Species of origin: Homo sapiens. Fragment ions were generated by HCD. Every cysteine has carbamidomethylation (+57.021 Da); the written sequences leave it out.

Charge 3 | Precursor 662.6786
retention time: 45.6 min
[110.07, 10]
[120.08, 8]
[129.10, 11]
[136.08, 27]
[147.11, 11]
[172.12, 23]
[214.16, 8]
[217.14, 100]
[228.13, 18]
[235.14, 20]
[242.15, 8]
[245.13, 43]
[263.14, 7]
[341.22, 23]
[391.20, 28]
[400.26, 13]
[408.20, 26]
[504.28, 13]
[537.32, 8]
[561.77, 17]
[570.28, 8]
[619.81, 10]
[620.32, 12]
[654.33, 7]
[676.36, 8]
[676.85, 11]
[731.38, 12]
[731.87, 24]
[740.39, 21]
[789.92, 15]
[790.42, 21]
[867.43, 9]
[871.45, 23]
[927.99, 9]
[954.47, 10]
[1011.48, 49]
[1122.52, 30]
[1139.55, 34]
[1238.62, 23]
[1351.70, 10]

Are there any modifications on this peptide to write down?
No modifications to list.

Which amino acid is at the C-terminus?
K (lysine).

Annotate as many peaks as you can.
y(1) 147.11; y(4) 400.26; y(5) 537.32; y(8) 867.43; y(9) 954.47; y(10) 1011.48; y(11) 1139.55; y(11)++ 570.28; y(12) 1238.62; y(12)++ 619.81; y(13) 1351.70; y(13)++ 676.36; y(14)++ 740.39; y(15)++ 789.92; y(16)++ 871.45; y(17)++ 927.99; b(2) 245.13; b(3) 408.20; y(1)-H2O 129.10; y(11)-NH3 1122.52; y(11)-NH3++ 561.77; y(14)-NH3++ 731.87; b(6)-NH3 731.38; a(2) 217.14; internal QL-CO 214.16; internal VQ 228.13; internal YV-CO 235.14; internal QL 242.15; internal YV 263.14; internal VQL 341.22; internal YVQ 391.20; internal LYVQ 504.28; Imm-H 110.07; Imm-Y 136.08; y(12)++ isotope 620.32; y(13)++ isotope 676.85; y(15)++ isotope 790.42

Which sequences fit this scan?
MLYVQLVQGSSNEHGPVK
Probability: 0.99
Competing matches: none found

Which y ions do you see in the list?
y1, y4, y5, y8, y9, y10, y11, y12, y13, y14, y15, y16 and y17.

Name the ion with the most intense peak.
m/z 217.14, ion a(2), the first 2 residues (ML), charge 1+, minus CO.

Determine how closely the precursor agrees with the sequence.
Computed m/z 662.6753, giving +5.0 ppm error.

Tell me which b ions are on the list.
b2 and b3.